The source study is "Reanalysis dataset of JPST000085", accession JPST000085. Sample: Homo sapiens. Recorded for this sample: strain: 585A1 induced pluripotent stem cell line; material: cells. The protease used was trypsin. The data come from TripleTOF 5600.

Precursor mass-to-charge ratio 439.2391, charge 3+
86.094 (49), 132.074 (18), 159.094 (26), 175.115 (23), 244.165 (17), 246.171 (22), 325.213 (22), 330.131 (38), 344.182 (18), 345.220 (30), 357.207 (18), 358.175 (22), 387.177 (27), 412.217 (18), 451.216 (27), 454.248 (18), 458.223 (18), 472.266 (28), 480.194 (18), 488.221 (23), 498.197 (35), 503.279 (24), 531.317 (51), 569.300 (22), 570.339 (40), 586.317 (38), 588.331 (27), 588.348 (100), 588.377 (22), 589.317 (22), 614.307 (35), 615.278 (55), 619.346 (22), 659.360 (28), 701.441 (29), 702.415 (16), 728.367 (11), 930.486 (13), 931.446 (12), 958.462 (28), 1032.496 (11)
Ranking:
1) EEAWVIGSVVAR | good
Theoretical neutral mass: 1314.6932 Da | Matched intensity: 41% | Bonds covered: 5 of 11 | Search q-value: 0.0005 | Source protein: Trifunctional purine biosynthetic protein adenosine-3 (GART, P22102) | Position in protein: 758-769 | Taxon: Homo sapiens | Measured neutral mass: 1314.695 Da | Residues whose order the peaks leave open: E1-A3, W4-V5, S8-V9, V10-R12
Assigned peaks:
86.094	imm L/I
159.094	imm W
330.131	b3
345.220	y3
498.197	b4-H2O
531.317	y5
570.339	y6-H2O
588.348	y6
615.278	b5
701.441	y7
728.367	b6